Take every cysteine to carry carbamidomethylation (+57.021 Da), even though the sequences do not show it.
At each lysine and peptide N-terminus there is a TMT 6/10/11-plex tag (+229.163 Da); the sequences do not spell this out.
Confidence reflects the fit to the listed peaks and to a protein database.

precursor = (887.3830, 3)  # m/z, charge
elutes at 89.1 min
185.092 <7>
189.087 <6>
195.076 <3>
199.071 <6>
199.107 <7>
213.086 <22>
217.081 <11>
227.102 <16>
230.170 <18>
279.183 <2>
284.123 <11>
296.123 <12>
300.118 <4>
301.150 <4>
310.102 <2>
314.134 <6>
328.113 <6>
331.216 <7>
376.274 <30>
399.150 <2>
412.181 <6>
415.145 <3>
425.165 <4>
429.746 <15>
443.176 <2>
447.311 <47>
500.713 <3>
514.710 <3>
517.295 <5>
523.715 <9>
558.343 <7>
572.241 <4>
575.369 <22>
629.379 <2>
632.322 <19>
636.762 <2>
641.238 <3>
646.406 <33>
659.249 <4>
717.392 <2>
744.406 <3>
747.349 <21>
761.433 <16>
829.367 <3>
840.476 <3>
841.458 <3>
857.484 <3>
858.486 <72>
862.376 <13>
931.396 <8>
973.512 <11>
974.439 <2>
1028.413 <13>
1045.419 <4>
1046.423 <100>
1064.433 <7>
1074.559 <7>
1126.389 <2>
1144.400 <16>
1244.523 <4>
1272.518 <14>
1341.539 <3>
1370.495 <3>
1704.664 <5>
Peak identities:
y(1): 376.27
y(2): 447.31
y(3): 575.37
y(4): 646.41
y(5): 761.43
y(6): 858.49
y(6) 2+: 429.75
y(7): 973.51
y(8): 1074.56
b(1): 331.22
b(2): 517.30
b(3): 632.32
b(4): 747.35
b(5): 862.38
b(7): 1144.40
b(9): 1370.50
y(3)-NH3: 558.34
y(4)-NH3: 629.38
y(5)-NH3: 744.41
y(6)-H2O: 840.48
y(6)-NH3: 841.46
b(6)-H3PO4: 931.40
b(7)-H3PO4: 1046.42
b(7)-H2O: 1126.39
b(9)-H3PO4: 1272.52
b(13)-H3PO4: 1704.66
int DP-CO: 185.09
int ES-CO: 189.09
int ES-H2O: 199.07
int PE-CO: 199.11
int DP: 213.09
int ES: 217.08
int PE: 227.10
int PDA: 284.12
int PES-H2O: 296.12
int PES: 314.13
int DPD: 328.11
int DPDA: 399.15
int PDAQ: 412.18
int PESE: 443.18
int PESETD: 659.25
tag ion: 230.17
Assignment: TWDDDS(ph)DPESETDPDAQAK
Certainty: almost certain, 99%
Calculated mass: 2659.1216 Da
Explained intensity: 88%
Bonds covered: 15 of 18
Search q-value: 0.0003
Source protein: F-box/WD repeat-containing protein 9 (FBXW9, Q5XUX1)
Taxon: Homo sapiens

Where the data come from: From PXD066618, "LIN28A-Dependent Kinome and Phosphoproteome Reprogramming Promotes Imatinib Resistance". The sample was prepared from Homo sapiens. Sample details: material: cells; medium: IMDM with GlutaMAX and 10% fetal bovine serum; extract: pSer/pThr phosphopeptides (Ti4+-IMAC). Digestion protease: trypsin. Run on Q Exactive Plus, fragmented with HCD.